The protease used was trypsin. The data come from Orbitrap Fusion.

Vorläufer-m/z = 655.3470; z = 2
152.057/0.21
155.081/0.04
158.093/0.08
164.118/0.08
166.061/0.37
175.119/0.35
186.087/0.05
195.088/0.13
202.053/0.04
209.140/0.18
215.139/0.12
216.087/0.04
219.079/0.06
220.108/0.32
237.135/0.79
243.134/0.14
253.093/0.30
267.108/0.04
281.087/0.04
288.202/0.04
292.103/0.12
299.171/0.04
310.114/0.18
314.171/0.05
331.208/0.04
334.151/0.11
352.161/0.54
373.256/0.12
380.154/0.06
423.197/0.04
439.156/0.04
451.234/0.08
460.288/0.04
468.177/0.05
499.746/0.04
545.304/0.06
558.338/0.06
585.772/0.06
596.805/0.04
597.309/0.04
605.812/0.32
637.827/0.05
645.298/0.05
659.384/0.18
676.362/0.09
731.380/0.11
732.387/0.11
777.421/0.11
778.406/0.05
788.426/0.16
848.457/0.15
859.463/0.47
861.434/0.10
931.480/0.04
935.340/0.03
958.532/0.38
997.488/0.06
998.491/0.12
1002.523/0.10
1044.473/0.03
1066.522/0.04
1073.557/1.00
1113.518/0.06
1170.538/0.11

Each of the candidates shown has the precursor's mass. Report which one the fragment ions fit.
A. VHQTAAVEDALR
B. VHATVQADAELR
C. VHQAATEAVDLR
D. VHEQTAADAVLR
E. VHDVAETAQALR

Select E (VHDVAETAQALR). Matched b and y ions by option: 5 for A, 7 for B, 5 for C, 5 for D and 12 for E.

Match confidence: secure, 99%
Peak identities: 1073.557: y10, 237.135: b2, 352.161: b3, 859.463: y8, 958.532: y9, 175.119: y1, 605.812: y11^2, 253.093: internal HD, 209.140: a2, 659.384: y6, 788.426: y7, 334.151: b3-H2O, 451.234: b4, 158.093: y1-NH3, 558.338: y5, 597.309: y11-H2O^2 M+1, 596.805: y11-H2O^2, 423.197: internal HDVA, 288.202: y2
Another precursor seems to contribute: HGDHEWGDVVR [z=2] - 195.088: b2, 310.114: b3, 373.256: y3, 545.304: y5, 731.380: y6, 997.488: y8